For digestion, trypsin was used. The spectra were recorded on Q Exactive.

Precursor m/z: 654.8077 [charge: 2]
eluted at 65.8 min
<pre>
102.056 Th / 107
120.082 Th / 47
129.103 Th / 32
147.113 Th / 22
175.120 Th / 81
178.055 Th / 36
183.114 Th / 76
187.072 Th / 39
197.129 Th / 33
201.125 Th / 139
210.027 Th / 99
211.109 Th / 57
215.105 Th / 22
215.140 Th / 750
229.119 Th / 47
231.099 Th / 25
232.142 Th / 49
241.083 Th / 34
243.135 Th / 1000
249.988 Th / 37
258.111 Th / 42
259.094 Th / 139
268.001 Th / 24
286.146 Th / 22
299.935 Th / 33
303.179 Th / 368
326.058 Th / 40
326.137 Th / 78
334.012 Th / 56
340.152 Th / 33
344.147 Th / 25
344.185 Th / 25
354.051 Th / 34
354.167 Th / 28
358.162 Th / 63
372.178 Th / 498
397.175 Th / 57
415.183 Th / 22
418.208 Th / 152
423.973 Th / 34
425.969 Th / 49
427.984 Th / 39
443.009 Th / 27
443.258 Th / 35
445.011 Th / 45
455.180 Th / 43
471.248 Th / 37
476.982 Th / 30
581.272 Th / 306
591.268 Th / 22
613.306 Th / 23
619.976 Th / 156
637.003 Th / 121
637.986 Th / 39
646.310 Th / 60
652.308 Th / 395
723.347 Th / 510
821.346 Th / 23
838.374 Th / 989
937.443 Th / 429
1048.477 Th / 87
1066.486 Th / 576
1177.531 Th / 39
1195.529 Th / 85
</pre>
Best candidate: LEEVDAAYDAGR (confident, 99%)
Monoisotopic mass: 1307.5994 Da | Mass error: +1.1 ppm | Observed mass: 1307.601 Da | Order not shown by the fragments: none
Ion assignments: 102.06 imm(E) | 175.12 y1 | 187.07 internal DA | 201.13 internal EV-CO | 211.11 internal EV-H2O | 215.11 internal VD | 215.14 a2 | 229.12 internal EV | 231.10 internal EE-CO | 232.14 y2 | 241.08 internal EE-H2O | 243.14 b2 | 258.11 internal DAA | 259.09 internal EE | 303.18 y3 | 326.14 internal EVD-H2O | 340.15 internal EEV-H2O | 344.15 internal EVD | 344.19 a3 | 354.17 b3-H2O | 358.16 internal EEV | 372.18 b3 | 415.18 internal EVDA | 418.21 y4 | 471.25 b4 | 581.27 y5 | 652.31 y6 | 723.35 y7 | 821.35 y8-NH3 | 838.37 y8 | 937.44 y9 | 1048.48 y10-H2O | 1066.49 y10 | 1195.53 y11